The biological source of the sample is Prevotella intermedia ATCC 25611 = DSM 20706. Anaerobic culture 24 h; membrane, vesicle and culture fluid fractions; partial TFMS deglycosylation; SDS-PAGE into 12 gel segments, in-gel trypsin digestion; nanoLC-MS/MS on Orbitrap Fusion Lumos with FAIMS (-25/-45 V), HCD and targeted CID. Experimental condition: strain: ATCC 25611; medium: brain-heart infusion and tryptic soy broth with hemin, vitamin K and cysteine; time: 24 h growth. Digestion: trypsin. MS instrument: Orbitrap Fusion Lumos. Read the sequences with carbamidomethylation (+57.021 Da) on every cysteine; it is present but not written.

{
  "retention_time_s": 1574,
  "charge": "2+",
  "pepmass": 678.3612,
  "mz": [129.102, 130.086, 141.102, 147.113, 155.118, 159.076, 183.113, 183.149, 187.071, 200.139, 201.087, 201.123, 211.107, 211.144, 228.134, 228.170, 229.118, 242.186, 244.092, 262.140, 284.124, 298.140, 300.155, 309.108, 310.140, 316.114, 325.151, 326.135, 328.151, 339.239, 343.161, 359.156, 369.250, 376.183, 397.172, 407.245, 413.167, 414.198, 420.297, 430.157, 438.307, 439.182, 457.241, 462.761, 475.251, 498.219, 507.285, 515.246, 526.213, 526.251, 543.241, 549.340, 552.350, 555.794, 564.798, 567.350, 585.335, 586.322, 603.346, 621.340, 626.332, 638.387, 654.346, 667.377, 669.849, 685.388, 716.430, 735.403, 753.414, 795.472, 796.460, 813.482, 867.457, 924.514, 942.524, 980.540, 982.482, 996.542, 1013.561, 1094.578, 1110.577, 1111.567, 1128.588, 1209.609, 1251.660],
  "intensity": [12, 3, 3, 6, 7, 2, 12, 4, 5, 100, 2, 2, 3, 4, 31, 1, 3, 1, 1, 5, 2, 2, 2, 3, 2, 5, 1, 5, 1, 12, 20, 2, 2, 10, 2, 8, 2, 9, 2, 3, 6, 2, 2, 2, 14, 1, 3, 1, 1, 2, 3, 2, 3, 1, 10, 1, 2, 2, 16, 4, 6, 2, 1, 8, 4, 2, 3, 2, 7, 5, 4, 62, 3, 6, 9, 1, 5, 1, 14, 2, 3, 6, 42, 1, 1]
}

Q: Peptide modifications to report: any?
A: No reportable modification.

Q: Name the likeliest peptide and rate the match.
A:
  NIDAEPIKVNDK (99%)

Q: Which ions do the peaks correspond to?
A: 129.102 y1-H2O, 130.086 y1-NH3, 147.113 y1, 159.076 int. DA-CO, 183.149 int. PI-CO, 187.071 int. DA, 200.139 a2, 201.087 int. AE, 201.123 int. ID-CO, 211.107 b2-NH3, 211.144 int. PI, 228.134 b2, 228.170 int. KV, 229.118 int. ID, 242.186 int. IK, 262.140 y2, 298.140 int. AEP, 300.155 int. IDA, 316.114 int. DAE, 325.151 b3-H2O, 326.135 b3-NH3, 339.239 int. PIK, 343.161 b3, 359.156 y3-NH3, 376.183 y3, 397.172 b4-NH3, 407.245 y7++, 413.167 int. DAEP, 414.198 b4, 438.307 int. PIKV, 457.241 y4-H2O, 462.761 y8-H2O++, 475.251 y4, 507.285 y9++, 515.246 a5, 526.213 b5-NH3, 543.241 b5, 552.350 int. PIKVN, 555.794 y10-H2O++, 564.798 y10++, 585.335 y5-H2O, 586.322 y5-NH3, 603.346 y5, 621.340 y11++, 667.377 int. PIKVND, 669.849 precursor-NH3++, 716.430 y6, 795.472 y7-H2O, 796.460 y7-NH3, 813.482 y7, 924.514 y8-H2O, 942.524 y8, 980.540 b9, 996.542 y9-NH3, 1013.561 y9, 1094.578 b10, 1110.577 y10-H2O, 1111.567 y10-NH3, 1128.588 y10, 1209.609 b11

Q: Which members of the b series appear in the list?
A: b2, b3, b4, b5, b9, b10 and b11.

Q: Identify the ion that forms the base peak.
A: m/z 200.139 is due to a2, that is, the first 2 residues (NI), charge 1+, minus CO.